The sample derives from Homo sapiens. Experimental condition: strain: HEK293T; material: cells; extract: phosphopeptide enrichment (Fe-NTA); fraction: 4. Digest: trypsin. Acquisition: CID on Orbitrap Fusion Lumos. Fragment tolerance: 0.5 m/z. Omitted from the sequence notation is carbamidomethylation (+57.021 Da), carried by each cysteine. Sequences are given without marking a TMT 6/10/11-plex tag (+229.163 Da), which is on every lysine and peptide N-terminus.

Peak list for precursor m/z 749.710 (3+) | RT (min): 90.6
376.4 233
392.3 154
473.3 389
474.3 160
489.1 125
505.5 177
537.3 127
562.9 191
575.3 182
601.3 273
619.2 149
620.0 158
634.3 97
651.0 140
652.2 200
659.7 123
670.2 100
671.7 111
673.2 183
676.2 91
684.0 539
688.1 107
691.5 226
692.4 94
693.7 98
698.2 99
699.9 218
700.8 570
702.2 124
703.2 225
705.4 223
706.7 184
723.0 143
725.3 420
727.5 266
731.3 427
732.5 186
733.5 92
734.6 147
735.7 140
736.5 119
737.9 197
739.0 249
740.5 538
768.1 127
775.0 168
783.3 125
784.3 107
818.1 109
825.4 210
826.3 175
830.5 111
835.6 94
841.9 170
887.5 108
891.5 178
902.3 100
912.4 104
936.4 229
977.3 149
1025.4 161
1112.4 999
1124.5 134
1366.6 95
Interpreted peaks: 376.4 y1; 601.3 y3; 619.2 b9++; 684.0 b10++; 700.8 y9++; 731.3 b11-H2O++; 740.5 b11++; 775.0 b12-H3PO4++; 887.5 b14-H3PO4++; 936.4 b14++; 977.3 b7; 1124.5 b8; 1366.6 b10
Rank 1: DVSSTEEFLELS[+79.9663]PQK - 0.99
Modified residues: phosphorylation on S12
Calculated mass: 2246.1125 Da
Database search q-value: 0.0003
Protein: Gigaxonin (GAN, Q9H2C0)
Position in protein: 163-177
Taxon: Homo sapiens
Measured neutral mass: 2246.108 Da